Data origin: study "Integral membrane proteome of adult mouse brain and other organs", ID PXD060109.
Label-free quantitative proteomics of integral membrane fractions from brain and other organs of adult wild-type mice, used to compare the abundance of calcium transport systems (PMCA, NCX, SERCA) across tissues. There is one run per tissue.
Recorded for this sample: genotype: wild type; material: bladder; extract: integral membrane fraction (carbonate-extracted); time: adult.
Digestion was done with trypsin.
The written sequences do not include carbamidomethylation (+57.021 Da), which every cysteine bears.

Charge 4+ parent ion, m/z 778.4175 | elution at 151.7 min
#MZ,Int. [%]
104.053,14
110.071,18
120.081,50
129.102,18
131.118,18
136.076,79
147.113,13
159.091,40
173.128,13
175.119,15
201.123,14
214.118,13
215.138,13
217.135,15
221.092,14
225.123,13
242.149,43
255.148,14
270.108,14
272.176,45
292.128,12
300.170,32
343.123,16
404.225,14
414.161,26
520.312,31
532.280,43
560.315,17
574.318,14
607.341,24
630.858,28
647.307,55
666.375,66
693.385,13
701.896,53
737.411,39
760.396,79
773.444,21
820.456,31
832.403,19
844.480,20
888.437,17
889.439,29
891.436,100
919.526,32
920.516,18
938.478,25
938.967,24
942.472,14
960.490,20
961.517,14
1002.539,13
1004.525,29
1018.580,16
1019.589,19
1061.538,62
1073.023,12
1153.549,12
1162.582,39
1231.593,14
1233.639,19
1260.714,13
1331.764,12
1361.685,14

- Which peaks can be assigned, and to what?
  104.05	M immonium
110.07	H immonium
136.08	Y immonium
159.09	W immonium
175.12	y1
214.12	VN internal
221.09	YG internal
272.18	a2
292.13	YGA internal
300.17	b2
404.23	y3
532.28	y4
574.32	b10^2
630.86	b11^2
647.31	y5
666.38	b12^2
693.39	b13-NH3^2
701.90	b13^2
737.41	b14^2
760.40	y6
891.44	y7
919.53	b8
1004.53	y8
1061.54	y9
1162.58	y10
1233.64	y11
1260.71	b11
1331.76	b12
1361.69	y13

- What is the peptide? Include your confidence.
  1) WLVVNVAHDLLAAALYGAATGIMIDQTQR (confidence 99%)